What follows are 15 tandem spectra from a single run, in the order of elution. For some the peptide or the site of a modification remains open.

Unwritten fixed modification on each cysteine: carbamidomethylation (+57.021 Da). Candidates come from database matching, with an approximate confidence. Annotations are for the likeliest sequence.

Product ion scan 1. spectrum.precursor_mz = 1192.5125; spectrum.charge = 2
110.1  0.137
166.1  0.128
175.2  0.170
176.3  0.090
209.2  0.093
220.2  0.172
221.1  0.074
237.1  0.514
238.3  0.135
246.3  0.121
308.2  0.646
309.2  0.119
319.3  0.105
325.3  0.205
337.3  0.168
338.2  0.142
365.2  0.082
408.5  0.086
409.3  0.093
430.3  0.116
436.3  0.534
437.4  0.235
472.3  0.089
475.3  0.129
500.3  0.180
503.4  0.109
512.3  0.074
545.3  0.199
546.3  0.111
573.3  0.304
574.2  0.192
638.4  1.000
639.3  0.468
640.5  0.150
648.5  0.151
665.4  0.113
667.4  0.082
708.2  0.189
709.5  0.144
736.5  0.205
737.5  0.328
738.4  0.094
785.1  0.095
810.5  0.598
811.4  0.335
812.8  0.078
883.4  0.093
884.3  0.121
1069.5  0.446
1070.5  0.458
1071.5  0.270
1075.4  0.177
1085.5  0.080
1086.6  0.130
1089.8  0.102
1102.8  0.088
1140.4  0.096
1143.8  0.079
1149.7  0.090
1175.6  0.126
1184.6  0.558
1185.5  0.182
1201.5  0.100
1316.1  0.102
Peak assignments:
175.2 y1 +R
246.3 y2 +A
409.3 y3 +Y
638.4 y5 +KT
810.5 y7 +GD
1069.5 y10 +GSD
1184.6 y11 +N[Deamidated]
237.1 b2 +VH
308.2 b3 +A
436.3 b4 +Q
573.3 b5 +H
736.5 b6 +Y
883.4 b7 +F
1085.5 b9 +SD
209.2 a2
545.3 a5
110.1 imm(H)
639.3 y5 M+1
811.4 y7 M+1
1185.5 y11 M+1
Leading candidate: VHAQHYFSDDN[Deamidated]GSDGDKTYAR (90%)
Modifications: deamidation on N11; Formula: C101H142N30O38; Backbone bonds with an ion: 14 of 20; Stretches of unproven order: V1-H2, S8-D9, G12-D14, G15-D16, K17-T18

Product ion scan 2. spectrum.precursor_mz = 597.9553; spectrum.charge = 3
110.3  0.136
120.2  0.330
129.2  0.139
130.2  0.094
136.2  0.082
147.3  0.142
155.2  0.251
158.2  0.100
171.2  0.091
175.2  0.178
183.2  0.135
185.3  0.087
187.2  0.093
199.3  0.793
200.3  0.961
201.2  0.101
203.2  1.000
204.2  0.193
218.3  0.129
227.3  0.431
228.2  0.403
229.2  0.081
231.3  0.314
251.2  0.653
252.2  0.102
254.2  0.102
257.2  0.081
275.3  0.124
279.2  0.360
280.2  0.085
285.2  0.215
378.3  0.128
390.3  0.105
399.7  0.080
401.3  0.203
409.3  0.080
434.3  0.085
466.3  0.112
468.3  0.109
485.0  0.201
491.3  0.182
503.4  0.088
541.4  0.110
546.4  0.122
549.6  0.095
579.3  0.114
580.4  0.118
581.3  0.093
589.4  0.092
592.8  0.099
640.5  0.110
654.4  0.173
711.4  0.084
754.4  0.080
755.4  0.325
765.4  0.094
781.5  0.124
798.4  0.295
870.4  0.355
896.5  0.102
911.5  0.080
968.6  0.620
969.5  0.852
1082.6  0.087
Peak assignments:
147.3 y1 +K
218.3 y2 +A
468.3 y4 +HI
781.5 y7 +GQQ
549.6 y10(2+) +SNN[Deamidated]
592.8 y11(2+) +S
279.2 b2 +FM
378.3 b3 +V
129.2 y1-H2O
200.3 y2-H2O
579.3 y5-NH3
251.2 a2
754.4 a7
896.5 y8 or b8
120.2 imm(F)
Leading candidate: FMVMVSSNN[Deamidated]GQQHIAK (90%)
Modifications: deamidation on N9; Formula: C76H122N22O24S2; Backbone bonds with an ion: 8 of 15; Stretches of unproven order: F1-M2, M4-V5, S7-N9, G10-Q12, H13-I14

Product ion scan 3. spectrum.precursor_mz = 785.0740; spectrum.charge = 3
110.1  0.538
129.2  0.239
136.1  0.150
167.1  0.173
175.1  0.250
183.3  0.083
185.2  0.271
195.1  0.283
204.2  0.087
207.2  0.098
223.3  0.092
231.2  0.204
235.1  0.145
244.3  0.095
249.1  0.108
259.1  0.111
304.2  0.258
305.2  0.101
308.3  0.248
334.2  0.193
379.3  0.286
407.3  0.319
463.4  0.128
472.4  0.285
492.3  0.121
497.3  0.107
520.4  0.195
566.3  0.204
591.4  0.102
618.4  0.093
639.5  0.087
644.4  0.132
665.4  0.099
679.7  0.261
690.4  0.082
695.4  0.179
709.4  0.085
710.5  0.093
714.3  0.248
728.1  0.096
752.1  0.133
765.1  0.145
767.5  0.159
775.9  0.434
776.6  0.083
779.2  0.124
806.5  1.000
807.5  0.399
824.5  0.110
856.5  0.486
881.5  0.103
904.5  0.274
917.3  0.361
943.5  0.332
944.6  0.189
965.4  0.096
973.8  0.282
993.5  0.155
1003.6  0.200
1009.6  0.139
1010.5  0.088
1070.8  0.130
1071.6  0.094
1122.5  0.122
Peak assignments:
175.1 y1 +R
304.2 y2 +E
709.4 y5 +YLE
806.5 y6 +P
943.5 y7 +H
472.4 y7(2+)
1071.6 y8 +K
824.5 y13(2+)
881.5 y14(2+) +N
917.3 y15(2+) +A
973.8 y16(2+) +L
1070.8 y18(2+) +GH
407.3 b4
204.2 b4(2+)
520.4 b5 +L
591.4 b6 +A
904.5 b16(2+)
765.1 b14-H2O(2+)
185.2 a2
379.3 a4
492.3 a5
110.1 imm(H)
136.1 imm(Y)
807.5 y6 M+1
944.6 y7 M+1
Leading candidate: VIGHLANGNLEYKHPYLEER at M+1 (95%)
Modifications: none; Formula: C106H162N30O31; Backbone bonds with an ion: 12 of 19; Stretches of unproven order: V1-I2, G3-H4, G8-Y12, L17-E18

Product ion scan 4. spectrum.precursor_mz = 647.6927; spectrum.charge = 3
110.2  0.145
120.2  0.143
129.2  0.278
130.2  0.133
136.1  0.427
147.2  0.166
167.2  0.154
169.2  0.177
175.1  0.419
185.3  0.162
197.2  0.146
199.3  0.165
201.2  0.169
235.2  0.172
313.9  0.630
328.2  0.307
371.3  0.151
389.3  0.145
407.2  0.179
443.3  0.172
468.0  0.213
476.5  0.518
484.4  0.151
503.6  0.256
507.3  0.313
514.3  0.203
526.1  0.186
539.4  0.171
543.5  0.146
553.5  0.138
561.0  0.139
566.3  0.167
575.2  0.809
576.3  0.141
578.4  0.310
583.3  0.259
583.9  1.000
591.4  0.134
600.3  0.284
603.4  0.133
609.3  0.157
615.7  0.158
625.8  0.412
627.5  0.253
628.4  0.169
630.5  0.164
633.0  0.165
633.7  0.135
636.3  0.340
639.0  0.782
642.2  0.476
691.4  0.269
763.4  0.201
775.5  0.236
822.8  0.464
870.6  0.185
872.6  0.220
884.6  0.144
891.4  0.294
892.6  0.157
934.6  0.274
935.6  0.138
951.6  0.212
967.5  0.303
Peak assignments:
175.1 y1 +R
371.3 y3 +PV
313.9 y5(2+) +VR
951.6 y8 +PVE
476.5 y8(2+)
526.1 y9(2+) +V
822.8 y15(2+)
199.3 b1 +[Acetyl]-R
600.3 b6
763.4 b7 +Y
891.4 b8 +Q
583.3 b6-NH3
136.1 imm(Y)
892.6 b8 M+1
Leading candidate: [Acetyl]-RVGGSTYQVPVEVRPVR (85%)
Modifications: acetylation on the N-terminus; Formula: C85H141N27O25; Backbone bonds with an ion: 9 of 16; Stretches of unproven order: G3-T6, P10-E12, V13-R14, P15-V16

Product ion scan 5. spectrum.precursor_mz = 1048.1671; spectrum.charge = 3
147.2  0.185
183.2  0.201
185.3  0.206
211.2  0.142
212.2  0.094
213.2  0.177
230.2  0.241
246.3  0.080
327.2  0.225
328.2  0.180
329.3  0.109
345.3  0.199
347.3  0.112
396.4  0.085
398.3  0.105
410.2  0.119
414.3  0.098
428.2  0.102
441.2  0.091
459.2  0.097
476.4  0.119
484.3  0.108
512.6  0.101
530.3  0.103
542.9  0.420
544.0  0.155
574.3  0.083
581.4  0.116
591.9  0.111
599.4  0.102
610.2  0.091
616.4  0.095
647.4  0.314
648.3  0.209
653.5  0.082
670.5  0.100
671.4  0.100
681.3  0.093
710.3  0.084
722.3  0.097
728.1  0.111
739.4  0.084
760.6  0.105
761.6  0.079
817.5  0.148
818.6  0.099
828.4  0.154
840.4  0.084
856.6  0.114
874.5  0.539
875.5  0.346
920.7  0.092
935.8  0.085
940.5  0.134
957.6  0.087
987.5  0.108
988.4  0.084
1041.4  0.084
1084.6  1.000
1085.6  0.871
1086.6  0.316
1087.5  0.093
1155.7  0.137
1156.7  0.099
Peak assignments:
147.2 y1 +K
246.3 y2 +V
347.3 y3 +T
476.4 y4 +E
647.4 y6 +GN
760.6 y7 +L
817.5 y8 +G
874.5 y9 +G
987.5 y10 +L
1084.6 y11 +P
542.9 y11(2+)
1155.7 y12 +A
213.2 b2 +IV
828.4 b8
957.6 b9 +Q[Deamidated]
739.4 b7-H2O
940.5 b9-NH3
185.3 a2
818.6 y8 M+1
875.5 y9 M+1
988.4 y10 M+1
1156.7 y12 M+1
Leading candidate: IVDSNNNAQ[Deamidated]QNNTQTQDTAPLGGLGNETVK (25%); else IVDSN[Deamidated]NNAQQNNTQTQDTAPLGGLGNETVK (15%); else IVDSNNNAQQNN[Deamidated]TQTQDTAPLGGLGNETVK (10%); else IVDSNNNAQQN[Deamidated]NTQTQDTAPLGGLGNETVK (10%)
The site of the modification is ambiguous.

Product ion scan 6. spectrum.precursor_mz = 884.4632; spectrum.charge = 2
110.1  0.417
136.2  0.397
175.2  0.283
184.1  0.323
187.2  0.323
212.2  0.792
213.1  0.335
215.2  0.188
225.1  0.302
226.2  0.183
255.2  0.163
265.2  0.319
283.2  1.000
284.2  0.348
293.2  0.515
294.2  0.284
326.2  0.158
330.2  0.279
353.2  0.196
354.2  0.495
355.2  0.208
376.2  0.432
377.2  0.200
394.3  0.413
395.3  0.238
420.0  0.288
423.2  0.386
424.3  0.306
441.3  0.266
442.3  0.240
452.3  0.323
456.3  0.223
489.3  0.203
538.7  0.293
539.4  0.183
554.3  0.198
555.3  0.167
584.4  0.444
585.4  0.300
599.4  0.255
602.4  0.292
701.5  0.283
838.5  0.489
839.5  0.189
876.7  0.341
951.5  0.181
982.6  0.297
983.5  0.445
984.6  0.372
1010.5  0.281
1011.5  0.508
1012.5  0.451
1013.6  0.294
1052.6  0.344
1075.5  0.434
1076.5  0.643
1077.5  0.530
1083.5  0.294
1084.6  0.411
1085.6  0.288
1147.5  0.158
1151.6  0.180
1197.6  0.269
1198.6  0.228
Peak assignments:
175.2 y1 +R
456.3 y4 +PAI
584.4 y5 +K
982.6 y8 +PWD
1083.5 y9 +T
212.2 b2 +[Delta:H(2)C(2)]-NA
283.2 b3 +A
354.2 b4 +A
441.3 b5 +S
265.2 b3-H2O
423.2 b5-H2O
554.3 b6-H2O
184.1 a2
255.2 a3
326.2 a4
Leading candidate: [Delta:H(2)C(2)]-NAAASMITPWDKPAIR (80%)

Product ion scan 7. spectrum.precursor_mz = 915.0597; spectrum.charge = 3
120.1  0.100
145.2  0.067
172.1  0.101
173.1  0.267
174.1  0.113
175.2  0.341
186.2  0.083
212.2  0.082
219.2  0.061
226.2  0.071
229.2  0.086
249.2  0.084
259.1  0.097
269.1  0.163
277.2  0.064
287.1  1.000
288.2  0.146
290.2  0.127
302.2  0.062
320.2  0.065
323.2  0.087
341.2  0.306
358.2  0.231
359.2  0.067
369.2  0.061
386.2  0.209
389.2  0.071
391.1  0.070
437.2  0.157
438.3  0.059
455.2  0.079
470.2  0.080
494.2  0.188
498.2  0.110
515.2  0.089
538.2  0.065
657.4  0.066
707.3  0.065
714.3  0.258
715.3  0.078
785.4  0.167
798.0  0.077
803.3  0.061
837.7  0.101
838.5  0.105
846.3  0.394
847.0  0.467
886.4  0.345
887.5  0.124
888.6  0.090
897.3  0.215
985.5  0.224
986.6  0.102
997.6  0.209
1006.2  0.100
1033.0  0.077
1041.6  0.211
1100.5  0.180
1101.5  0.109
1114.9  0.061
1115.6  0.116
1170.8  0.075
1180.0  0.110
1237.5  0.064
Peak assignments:
175.2 y1 +R
290.2 y2 +D
437.2 y3 +F
219.2 y3(2+)
494.2 y4 +G
657.4 y5 +Y
714.3 y6 +G
785.4 y7 +A
886.4 y8 +T
985.5 y9 +V
1100.5 y10 +D
1237.5 y11 +H
798.0 y14(2+) +NEN
846.3 y15(2+) +P
897.3 y16(2+) +T
1006.2 y17(2+) +W[Dioxidation]
1041.6 y18(2+) +A
1114.9 y19(2+) +F
1180.0 y20(2+) +E
173.1 b2 +DG
287.1 b3 +N
386.2 b4 +V
515.2 b5 +E
269.1 b3-H2O
369.2 b4-NH3
498.2 b5-NH3
145.2 a2
259.1 a3
120.1 imm(F)
438.3 y3 M+1
887.5 y8 M+1
986.6 y9 M+1
1101.5 y10 M+1
Leading candidate: DGNVEFAW[Dioxidation]TPNENHDVTAGYGFDR (90%)
Modifications: dioxidation on W8; Formula: C119H163N33O43; Backbone bonds with an ion: 20 of 23; Stretches of unproven order: D1-G2, N11-N13

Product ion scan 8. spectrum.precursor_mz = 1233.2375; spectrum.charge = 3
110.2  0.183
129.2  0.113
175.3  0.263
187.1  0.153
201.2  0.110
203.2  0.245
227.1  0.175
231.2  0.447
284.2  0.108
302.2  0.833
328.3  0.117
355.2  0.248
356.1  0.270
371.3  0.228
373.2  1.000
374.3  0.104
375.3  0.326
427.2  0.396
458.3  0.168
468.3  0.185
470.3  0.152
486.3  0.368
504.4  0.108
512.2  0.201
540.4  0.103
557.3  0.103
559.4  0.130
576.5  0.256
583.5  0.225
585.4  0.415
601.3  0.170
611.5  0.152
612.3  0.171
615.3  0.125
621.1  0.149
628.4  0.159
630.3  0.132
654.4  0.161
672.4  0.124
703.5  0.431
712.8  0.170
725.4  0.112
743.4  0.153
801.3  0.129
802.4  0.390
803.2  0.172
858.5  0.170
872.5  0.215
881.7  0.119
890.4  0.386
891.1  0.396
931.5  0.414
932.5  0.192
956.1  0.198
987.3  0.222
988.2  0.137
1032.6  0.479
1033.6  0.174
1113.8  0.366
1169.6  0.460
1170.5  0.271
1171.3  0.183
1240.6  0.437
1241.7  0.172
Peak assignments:
175.3 y1 +R
375.3 y3 +SI
504.4 y4 +E
703.5 y6 +AQ
802.4 y7 +V
931.5 y8 +E
1032.6 y9 +T
1169.6 y10 +H
585.4 y10(2+)
1240.6 y11 +A
621.1 y11(2+)
890.4 y16(2+)
956.1 y17(2+) +M
1113.8 y20(2+) +GEE
231.2 b2 +TE
302.2 b3 +A
373.2 b4 +A
486.3 b5 +I
601.3 b6 +D
672.4 b7 +A
743.4 b8 +A
858.5 b9 +D
284.2 b3-H2O
355.2 b4-H2O
468.3 b5-H2O
654.4 b7-H2O
725.4 b8-H2O
203.2 a2
458.3 a5
615.3 y5-NH3 or b12(2+)
110.2 imm(H)
374.3 b4 M+1
803.2 y7 M+1
932.5 y8 M+1
1033.6 y9 M+1
1170.5 y10 M+1
1241.7 y11 M+1
Leading candidate: TEAAIDAADEKIEN[Deamidated]GEEMPEEAIAHTEVAQESIR (85%)
Modifications: deamidation on N14; Formula: C153H245N41O63S; Backbone bonds with an ion: 20 of 33; From protein: Uncharacterized protein (SPN3US_0053, G5DEE6); Location: 65-98; Stretches of unproven order: T1-E2, E10-N14, G15-E17, P19-I23, A29-Q30, S32-I33

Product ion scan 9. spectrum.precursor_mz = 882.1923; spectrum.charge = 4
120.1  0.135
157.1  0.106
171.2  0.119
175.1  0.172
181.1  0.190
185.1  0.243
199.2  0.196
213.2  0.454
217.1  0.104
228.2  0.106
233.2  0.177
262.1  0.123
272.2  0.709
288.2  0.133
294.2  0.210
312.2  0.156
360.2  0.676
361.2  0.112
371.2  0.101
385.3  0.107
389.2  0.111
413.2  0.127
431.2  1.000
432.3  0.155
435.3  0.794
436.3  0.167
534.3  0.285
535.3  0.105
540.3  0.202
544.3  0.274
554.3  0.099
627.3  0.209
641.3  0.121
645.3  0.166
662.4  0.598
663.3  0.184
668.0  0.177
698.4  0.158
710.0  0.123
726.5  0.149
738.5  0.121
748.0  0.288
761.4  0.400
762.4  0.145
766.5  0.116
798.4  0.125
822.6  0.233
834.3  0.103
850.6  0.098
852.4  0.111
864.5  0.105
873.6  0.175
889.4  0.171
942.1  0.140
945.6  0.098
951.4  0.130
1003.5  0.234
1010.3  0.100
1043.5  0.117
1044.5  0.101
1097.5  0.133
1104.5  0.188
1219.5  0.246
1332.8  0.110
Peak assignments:
175.1 y1 +R
272.2 y2 +P
435.3 y3 +Y
534.3 y4 +V
662.4 y5 +Q
761.4 y6 +V
889.4 y7 +Q
1003.5 y8 +N
1104.5 y9 +T
1219.5 y10 +D
1332.8 y11 +L
822.6 y14(2+) +PTL
213.2 b2 +[Delta:H(2)C(2)]-AD
360.2 b3 +F
431.2 b4 +A
544.3 b5 +I
645.3 b6 +T
641.3 b12(2+)
698.4 b13(2+) +N
748.0 b14(2+) +V
798.4 b15(2+) +T
942.1 b18(2+) +DAT
413.2 b4-H2O
627.3 b6-H2O
726.5 b7-H2O
185.1 a2
1097.5 b10 or b21(2+)
120.1 imm(F)
361.2 b3 M+1
432.3 b4 M+1
436.3 y3 M+1
535.3 y4 M+1
663.3 y5 M+1
762.4 y6 M+1
Leading candidate: [Delta:H(2)C(2)]-ADFAITVEHSPSNVTDATPTLLDTNQVQVYPR (85%)
Modifications: an acetaldehyde adduct on the N-terminus; Backbone bonds with an ion: 21 of 31; From protein: Uncharacterized protein (SPN3US_0022, G5DEB5); Location: 232-263; Stretches of unproven order: A1-D2, V7-S12, D16-T18, P19-L21

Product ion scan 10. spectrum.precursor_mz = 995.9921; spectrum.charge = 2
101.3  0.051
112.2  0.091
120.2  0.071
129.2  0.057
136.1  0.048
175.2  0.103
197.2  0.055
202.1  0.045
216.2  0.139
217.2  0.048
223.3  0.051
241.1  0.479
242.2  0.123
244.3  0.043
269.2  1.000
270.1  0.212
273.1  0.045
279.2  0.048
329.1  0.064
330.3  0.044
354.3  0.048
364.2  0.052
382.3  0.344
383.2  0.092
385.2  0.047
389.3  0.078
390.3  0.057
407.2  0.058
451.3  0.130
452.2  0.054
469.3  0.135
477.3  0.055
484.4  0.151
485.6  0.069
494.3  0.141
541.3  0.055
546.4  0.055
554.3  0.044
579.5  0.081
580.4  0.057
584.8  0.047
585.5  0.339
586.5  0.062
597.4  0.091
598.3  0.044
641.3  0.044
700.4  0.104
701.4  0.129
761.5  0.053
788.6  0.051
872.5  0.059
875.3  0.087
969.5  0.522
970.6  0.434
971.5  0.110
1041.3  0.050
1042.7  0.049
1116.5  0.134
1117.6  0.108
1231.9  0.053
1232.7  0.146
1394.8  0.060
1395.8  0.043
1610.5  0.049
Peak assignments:
175.2 y1 +R
484.4 y4 +PIV
585.5 y5 +T
700.4 y6 +D
872.5 y8 +GD
969.5 y9 +P
1116.5 y10 +F
1394.8 y12 +YD
269.2 b2 +[Delta:H(2)C(2)]-EL
382.3 b3 +L
469.3 b4 +S
597.4 b5 +Q
875.3 b7 +YD
364.2 b3-H2O
451.3 b4-H2O
579.5 b5-H2O
241.1 a2
354.3 a3
120.2 imm(F)
136.1 imm(Y)
383.2 b3 M+1
452.2 b4-H2O M+1
586.5 y5 M+1
598.3 b5 M+1
1117.6 y10 M+1
1395.8 y12 M+1
Leading candidate: [Delta:H(2)C(2)]-ELLSQYDFPGDDTPIVR (80%)

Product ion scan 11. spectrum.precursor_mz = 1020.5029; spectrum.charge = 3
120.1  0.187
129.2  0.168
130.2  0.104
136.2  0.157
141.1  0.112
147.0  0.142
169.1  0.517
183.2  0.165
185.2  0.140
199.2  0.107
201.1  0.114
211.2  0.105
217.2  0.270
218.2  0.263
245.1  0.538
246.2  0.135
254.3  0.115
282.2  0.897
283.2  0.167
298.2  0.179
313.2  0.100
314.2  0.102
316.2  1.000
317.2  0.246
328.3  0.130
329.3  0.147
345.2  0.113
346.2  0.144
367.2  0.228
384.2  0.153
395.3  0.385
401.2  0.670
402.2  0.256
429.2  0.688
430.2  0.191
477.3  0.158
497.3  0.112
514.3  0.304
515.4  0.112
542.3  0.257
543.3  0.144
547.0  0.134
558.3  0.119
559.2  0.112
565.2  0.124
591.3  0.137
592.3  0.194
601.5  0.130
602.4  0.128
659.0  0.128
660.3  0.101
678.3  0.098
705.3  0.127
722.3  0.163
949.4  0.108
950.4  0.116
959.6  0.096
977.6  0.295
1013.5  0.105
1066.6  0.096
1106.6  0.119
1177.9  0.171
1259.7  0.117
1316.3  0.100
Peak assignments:
147.0 y1 +K
218.2 y2 +A
346.2 y3 +Q
477.3 y4 +M
591.3 y5 +N
722.3 y6 +M
949.4 y8 +QV
601.5 y10(2+) +HD
558.3 y14(3+)
1177.9 y22(2+)
245.1 b2 +FP
316.2 b3 +A
429.2 b4 +I
542.3 b5 +I
1106.6 b11
201.1 y2-NH3
328.3 y3-H2O
298.2 b3-H2O
217.2 a2
514.3 a5
659.0 y11(2+) or b13(2+)
705.3 b6 or y6-NH3
120.1 imm(F)
136.2 imm(Y)
430.2 b4 M+1
Leading candidate: FPAIIYGGSEAPIAIELDHDQVMNMQAK at M+1 (40%); else FPAIIYGGSEAPIAIELDHDQ[Deamidated]VMNMQAK (35%)
A deamidated peptide is hard to tell from a heavier isotope of the unmodified one.

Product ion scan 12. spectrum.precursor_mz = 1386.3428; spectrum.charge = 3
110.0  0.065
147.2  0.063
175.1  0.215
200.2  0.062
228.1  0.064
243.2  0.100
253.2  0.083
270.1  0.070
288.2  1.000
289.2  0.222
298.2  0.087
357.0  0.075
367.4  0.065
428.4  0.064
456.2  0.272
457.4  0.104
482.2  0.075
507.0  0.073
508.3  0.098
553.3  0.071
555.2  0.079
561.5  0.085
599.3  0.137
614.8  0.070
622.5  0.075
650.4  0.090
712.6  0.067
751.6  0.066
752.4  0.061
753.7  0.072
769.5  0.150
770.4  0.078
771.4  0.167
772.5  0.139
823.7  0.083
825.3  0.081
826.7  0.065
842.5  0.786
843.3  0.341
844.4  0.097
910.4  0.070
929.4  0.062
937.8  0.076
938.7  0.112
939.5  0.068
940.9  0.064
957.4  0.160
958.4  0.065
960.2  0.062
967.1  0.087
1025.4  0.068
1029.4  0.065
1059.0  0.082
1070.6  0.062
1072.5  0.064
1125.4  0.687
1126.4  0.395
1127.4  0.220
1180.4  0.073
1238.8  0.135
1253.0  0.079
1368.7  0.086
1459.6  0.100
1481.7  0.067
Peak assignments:
175.1 y1 +R
288.2 y2 +I
561.5 y5 +GTD
771.4 y7 +PL
842.5 y8 +A
1125.4 y11 +PAD
1029.4 y29(3+)
456.2 b4
553.3 b5 +P
1070.6 b10
1253.0 b23(2+)
1459.6 b27(2+)
825.3 y8-NH3
650.4 b12-H2O(2+)
769.5 b7 or y22(3+)
957.4 b9 or y9
110.0 imm(H)
457.4 b4 M+1
843.3 y8 M+1
1126.4 y11 M+1
Leading candidate: LRGEPSEGMLCSFSELGISDDHSGIIELPADAPLGTDIR at M+2 (90%)
Modifications: only the fixed ones; Formula: C177H284N48O63S2; Backbone bonds with an ion: 11 of 38; Stretches of unproven order: L1-E4, S6-L10, C11-S23, G24-E27, P29-D31, P33-L34, G35-D37

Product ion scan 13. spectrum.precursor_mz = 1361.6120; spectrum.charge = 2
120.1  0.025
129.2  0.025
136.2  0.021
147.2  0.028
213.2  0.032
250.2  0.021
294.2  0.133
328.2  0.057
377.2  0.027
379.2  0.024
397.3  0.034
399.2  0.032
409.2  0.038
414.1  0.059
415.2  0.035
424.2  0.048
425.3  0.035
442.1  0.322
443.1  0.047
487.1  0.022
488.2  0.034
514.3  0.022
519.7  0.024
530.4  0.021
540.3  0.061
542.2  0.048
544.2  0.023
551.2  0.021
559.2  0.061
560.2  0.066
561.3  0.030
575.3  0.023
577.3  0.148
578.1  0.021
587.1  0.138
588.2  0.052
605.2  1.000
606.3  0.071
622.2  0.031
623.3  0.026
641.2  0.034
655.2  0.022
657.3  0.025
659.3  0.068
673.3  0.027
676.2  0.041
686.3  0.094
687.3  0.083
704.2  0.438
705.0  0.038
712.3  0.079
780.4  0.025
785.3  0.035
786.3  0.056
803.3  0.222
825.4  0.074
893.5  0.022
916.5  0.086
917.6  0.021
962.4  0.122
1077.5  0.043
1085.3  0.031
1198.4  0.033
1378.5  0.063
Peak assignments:
147.2 y1 +K
294.2 y2 +F
409.2 y3 +D
540.3 y4 +M
655.2 y5 +D
712.3 y6 +G
825.4 y7 +L
962.4 y8 +H
1077.5 y9 +D
1378.5 y12 +GDE
213.2 b2 +[Delta:H(2)C(2)]-EG
328.2 b3 +D
442.1 b4 +N
605.2 b5 +Y
704.2 b6 +V
803.3 b7 +V
916.5 b8 +L
129.2 y1-H2O
424.2 b4-H2O
587.1 b5-H2O
686.3 b6-H2O
785.3 b7-H2O
786.3 b7-NH3
414.1 a4
577.3 a5
120.1 imm(F)
136.2 imm(Y)
443.1 b4 M+1
606.3 b5 M+1
917.6 b8 M+1
Leading candidate: [Delta:H(2)C(2)]-EGDNYVVLSDILGDEDHLGDMDFK (85%)
Modifications: an acetaldehyde adduct on the N-terminus; Backbone bonds with an ion: 17 of 23; Stretches of unproven order: E1-G2, S9-L12, G13-E15

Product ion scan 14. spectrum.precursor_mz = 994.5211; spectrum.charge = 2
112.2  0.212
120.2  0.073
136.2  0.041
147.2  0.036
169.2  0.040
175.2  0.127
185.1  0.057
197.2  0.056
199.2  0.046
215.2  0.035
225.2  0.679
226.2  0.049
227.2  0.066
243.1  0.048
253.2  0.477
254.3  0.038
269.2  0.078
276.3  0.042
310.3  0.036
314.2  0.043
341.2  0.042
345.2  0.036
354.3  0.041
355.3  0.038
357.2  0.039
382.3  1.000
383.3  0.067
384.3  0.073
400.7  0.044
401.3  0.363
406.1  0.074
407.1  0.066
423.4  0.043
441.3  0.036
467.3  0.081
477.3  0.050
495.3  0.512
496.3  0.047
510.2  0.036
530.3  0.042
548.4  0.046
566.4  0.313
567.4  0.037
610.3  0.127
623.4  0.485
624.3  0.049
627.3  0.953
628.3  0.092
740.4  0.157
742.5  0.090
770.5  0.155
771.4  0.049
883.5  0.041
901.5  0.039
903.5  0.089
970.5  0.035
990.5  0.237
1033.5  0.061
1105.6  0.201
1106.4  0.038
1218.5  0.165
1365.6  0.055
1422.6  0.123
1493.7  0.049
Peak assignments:
175.2 y1 +R
401.3 y3 +PE
530.3 y4 +E
627.3 y5 +P
740.4 y6 +I
903.5 y7 +Y
990.5 y8 +S
1105.6 y9 +D
1218.5 y10 +L
1365.6 y11 +F
1422.6 y12 +G
1493.7 y13 +A
253.2 b2 +[Delta:H(2)C(2)]-II
382.3 b3 +E
495.3 b4 +L
566.4 b5 +A
623.4 b6 +G
770.5 b7 +F
883.5 b8 +L
384.3 y3-NH3
477.3 b4-H2O
548.4 b5-H2O
112.2 a1
225.2 a2
354.3 a3
467.3 a4
742.5 a7
970.5 a9
120.2 imm(F)
136.2 imm(Y)
383.3 b3 M+1
496.3 b4 M+1
567.4 b5 M+1
624.3 b6 M+1
628.3 y5 M+1
771.4 b7 M+1
1106.4 y9 M+1
Leading candidate: [Delta:H(2)C(2)]-IIELAGFLDSYIPEPER (90%)
Modifications: an acetaldehyde adduct on the N-terminus; Backbone bonds with an ion: 14 of 16; Stretches of unproven order: I1-I2, P15-E16

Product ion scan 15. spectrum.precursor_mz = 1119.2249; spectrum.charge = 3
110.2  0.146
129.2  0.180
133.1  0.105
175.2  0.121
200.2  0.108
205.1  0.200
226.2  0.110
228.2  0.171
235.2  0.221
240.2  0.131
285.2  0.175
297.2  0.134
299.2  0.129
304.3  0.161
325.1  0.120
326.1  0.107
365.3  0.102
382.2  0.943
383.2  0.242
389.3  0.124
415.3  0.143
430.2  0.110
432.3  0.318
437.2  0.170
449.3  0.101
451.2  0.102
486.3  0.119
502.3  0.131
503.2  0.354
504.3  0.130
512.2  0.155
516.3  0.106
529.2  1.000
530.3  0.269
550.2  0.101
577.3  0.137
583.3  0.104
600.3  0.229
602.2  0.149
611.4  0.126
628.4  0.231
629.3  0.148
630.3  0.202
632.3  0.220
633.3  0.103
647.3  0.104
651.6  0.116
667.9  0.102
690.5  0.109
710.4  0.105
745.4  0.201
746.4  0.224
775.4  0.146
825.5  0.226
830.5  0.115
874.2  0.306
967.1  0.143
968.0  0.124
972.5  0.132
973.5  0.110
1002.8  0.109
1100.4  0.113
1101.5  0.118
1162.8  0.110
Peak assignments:
175.2 y1 +R
432.3 y3 +PC
503.2 y4 +A
632.3 y5 +E
745.4 y6 +I
972.5 y8 +NL
1100.4 y9 +Q
825.5 y14(2+)
874.2 y15(2+) +P
967.1 y16(2+) +W
1162.8 y19(2+) +YN[Deamidated]L
415.3 y3-NH3
382.2 b4-NH3
502.3 a5
110.2 imm(H)
383.2 b4-NH3 M+1
504.3 y4 M+1
633.3 y5 M+1
Leading candidate: QNVGMVFQQYN[Deamidated]LWPHLTVVQNLIEAPCR (65%); else QNVGMVFQQYNLWPHLTVVQN[Deamidated]LIEAPCR (15%)

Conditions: The sample originates from Salmonella phage SPN3US. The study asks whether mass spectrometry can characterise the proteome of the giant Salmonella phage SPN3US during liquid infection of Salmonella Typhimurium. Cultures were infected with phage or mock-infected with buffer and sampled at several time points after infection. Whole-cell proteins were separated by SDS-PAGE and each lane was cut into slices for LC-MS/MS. Experimental condition: material: cells; medium: M9CA medium with glucose. Digestion: trypsin. Spectra were acquired on Orbitrap Fusion Lumos. Fragment m/z values are accurate only to about 0.5.